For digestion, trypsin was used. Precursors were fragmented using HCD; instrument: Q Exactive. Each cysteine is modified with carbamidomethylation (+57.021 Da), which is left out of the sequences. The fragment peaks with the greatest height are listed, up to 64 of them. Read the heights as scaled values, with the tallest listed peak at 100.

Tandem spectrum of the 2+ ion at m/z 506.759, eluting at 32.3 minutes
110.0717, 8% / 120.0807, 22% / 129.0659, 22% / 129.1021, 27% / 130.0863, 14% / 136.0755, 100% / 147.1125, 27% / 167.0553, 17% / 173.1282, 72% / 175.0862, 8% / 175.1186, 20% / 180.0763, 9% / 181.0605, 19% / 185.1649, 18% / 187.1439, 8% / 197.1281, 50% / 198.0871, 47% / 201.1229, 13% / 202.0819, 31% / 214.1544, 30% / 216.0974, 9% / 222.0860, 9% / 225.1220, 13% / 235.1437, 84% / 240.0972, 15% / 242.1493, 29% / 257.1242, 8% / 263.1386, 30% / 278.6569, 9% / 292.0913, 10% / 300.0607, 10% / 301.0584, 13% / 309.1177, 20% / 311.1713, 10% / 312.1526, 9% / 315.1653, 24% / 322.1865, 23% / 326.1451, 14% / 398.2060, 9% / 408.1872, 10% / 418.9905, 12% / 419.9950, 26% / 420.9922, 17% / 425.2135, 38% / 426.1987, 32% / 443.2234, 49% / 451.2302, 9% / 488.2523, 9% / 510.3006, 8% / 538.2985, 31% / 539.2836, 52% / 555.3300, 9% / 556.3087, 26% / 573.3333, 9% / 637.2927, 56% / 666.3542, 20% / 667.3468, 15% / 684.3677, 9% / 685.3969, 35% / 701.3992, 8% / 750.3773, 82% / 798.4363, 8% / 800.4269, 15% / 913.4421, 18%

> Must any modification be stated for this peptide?
None.

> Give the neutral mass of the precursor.
(m/z − 1.00728) × 2 = 1011.503 Da.

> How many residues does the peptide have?
The peptide is 8 residues long.

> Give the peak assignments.
120.0807: imm. F
136.0755: imm. Y
175.1186: y1
235.1437: a2
263.1386: b2
322.1865: y2
451.2302: y3
637.2927: y5
750.3773: y6
913.4421: y7

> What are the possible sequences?
1. VYLGEEFR - 99%

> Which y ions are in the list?
y1, y2, y3, y5, y6 and y7.

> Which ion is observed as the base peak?
It is imm. Y at m/z 136.0755: the immonium ion of tyrosine.

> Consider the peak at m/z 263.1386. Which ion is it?
The ion at m/z 263.1386 is b2, corresponding to the first 2 residues (VY), charge 1+.